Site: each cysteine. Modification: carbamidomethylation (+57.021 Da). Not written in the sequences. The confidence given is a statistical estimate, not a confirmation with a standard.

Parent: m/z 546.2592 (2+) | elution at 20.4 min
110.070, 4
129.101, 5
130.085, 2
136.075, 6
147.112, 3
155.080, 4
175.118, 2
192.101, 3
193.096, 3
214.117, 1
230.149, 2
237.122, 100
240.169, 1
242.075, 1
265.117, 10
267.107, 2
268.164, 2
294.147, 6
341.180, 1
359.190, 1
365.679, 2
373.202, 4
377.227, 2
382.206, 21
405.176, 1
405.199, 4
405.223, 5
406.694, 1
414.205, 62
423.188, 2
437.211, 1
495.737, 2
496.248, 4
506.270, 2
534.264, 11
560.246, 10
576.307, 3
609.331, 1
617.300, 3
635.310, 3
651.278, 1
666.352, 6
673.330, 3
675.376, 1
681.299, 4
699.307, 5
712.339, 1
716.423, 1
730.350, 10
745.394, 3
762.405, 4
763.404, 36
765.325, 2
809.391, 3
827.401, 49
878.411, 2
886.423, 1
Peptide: TYPGIHEM[Oxidation]K, 99%
Formula: C48H74N12O15S | Cleavages seen: 8 of 8 | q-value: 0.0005 | From protein: ATP-dependent DNA helicase RecQ (Fjoh_0137, A5FNN6) | Species: Flavobacterium johnsoniae | Observed mass: 1090.504 Da
Ions assigned: 147.112 [y1]; 294.147 [y2]; 423.188 [y3]; 560.246 [y4]; 673.330 [y5]; 730.350 [y6]; 365.679 [y6(2+)]; 827.401 [y7]; 414.205 [y7(2+)]; 495.737 [y8(2+)]; 265.117 [b2]; 129.101 [y1-H2O]; 130.085 [y1-NH3]; 230.149 [y2-CH4SO]; 359.190 [y3-CH4SO]; 405.176 [y3-H2O]; 496.248 [y4-CH4SO]; 609.331 [y5-CH4SO]; 666.352 [y6-CH4SO]; 712.339 [y6-H2O]; 763.404 [y7-CH4SO]; 809.391 [y7-H2O]; 382.206 [y7-CH4SO(2+)]; 405.199 [y7-H2O(2+)]; 237.122 [a2]; 155.080 [int. PG]; 267.107 [int. HE]; 268.164 [int. PGI]; 405.223 [int. PGIH]; 437.211 [int. GIHE]; 534.264 [int. PGIHE]; 681.299 [int. PGIHEM[Oxidation]]; 110.070 [imm H]; 136.075 [imm Y]

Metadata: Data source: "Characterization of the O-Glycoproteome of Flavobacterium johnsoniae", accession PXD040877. Sampled organism(s): Flavobacterium johnsoniae UW101. Recorded for this sample: strain: UW101; material: soluble fraction; extract: SDS-PAGE gel bands, trypsin digest. The sample was digested using trypsin. Tandem mass spectra were obtained on Orbitrap Fusion Lumos.